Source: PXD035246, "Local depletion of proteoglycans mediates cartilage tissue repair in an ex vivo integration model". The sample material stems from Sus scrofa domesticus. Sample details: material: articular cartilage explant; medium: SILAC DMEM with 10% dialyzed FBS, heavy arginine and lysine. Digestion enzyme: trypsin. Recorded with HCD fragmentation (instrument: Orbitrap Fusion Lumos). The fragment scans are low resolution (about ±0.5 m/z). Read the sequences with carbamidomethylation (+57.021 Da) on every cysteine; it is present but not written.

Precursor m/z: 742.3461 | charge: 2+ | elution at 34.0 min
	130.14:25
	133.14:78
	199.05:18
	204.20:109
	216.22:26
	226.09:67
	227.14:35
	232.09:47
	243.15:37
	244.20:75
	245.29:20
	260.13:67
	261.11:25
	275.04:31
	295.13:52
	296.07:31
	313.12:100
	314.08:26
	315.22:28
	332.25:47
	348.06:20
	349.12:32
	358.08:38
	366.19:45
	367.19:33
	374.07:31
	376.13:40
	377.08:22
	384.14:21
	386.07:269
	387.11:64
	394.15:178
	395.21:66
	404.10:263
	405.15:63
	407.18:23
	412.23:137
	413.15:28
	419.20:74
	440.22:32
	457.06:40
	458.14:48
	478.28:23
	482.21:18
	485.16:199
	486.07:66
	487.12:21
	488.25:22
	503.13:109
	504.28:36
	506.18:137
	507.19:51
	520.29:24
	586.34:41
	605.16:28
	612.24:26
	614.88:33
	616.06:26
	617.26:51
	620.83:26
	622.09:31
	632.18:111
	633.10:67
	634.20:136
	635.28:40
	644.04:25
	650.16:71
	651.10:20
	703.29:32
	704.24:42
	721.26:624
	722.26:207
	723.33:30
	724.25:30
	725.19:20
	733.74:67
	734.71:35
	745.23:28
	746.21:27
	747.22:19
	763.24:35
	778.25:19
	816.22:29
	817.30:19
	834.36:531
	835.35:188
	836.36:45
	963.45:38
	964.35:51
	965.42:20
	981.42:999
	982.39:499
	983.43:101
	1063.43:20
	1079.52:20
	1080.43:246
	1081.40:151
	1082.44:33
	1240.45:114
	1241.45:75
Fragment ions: 204.20 [y2+]; 226.09 [b2-H2O+]; 332.25 [y3+]; 376.13 [a3+]; 386.07 [b3-H2O+]; 404.10 [b3+]; 405.15 [b3+ M+1]; 419.20 [y4+]; 485.16 [b4-H2O+]; 488.25 [y5-H2O+]; 503.13 [b4+]; 504.28 [b4+ M+1]; 506.18 [y5+]; 507.19 [y5+ M+1]; 617.26 [y6-NH3+]; 632.18 [b5-H2O+]; 634.20 [y6+]; 635.28 [y6+ M+1]; 650.16 [b5+]; 651.10 [b5+ M+1]; 703.29 [y7-H2O+]; 704.24 [y7-NH3+]; 721.26 [y7+]; 722.26 [y7+ M+1]; 745.23 [b6-H2O+]; 763.24 [b6+]; 834.36 [y8+]; 835.35 [y8+ M+1]; 963.45 [y9-H2O+]; 981.42 [y9+]; 982.39 [y9+ M+1]; 1063.43 [y10-NH3+]; 1080.43 [y10+]; 1081.40 [y10+ M+1]; 1240.45 [y11+]; 1241.45 [y11+ M+1]
Leading candidate: ENCVFLSQSSQGK
Probability: 0.99
PTMs: only the fixed ones; Elemental formula: C61H98N18O23S; Calculated monoisotopic mass: 1482.6773 Da; Mass error: +0.2 ppm; Explained intensity: 69%; Order taken from the database: E1-N2, G12-K13